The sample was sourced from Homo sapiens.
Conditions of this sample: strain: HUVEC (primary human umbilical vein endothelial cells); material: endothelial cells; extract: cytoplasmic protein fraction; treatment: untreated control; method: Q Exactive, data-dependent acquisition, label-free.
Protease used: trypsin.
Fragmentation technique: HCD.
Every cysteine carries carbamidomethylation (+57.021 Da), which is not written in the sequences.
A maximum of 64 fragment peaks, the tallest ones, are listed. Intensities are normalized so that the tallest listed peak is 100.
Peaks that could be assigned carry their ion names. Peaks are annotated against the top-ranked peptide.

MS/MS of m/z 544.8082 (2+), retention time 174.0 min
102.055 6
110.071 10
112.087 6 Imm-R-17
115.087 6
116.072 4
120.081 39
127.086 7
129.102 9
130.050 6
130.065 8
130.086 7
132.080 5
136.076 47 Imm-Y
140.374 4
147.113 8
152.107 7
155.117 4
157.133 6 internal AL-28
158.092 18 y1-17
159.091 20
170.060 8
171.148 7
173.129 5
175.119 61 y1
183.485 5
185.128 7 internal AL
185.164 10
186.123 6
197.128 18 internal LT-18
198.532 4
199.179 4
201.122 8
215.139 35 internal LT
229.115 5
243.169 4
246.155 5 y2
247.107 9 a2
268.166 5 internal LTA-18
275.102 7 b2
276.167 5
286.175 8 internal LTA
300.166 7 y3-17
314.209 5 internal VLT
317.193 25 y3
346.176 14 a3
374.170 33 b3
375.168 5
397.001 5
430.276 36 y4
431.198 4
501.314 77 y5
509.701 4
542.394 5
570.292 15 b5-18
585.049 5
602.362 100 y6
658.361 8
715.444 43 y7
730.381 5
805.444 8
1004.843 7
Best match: (pyro)-QYVLTALAAR, confident
Modified residues: cyclisation to pyroglutamate on the N-terminus
Theoretical neutral mass: 1087.6026 Da
Share of listed intensity explained: 68%
Backbone bonds with an ion: 8 of 9
From protein: Spermatogenesis-defective protein 39 homolog (VIPAS39, Q9H9C1)
Position in protein: 368-377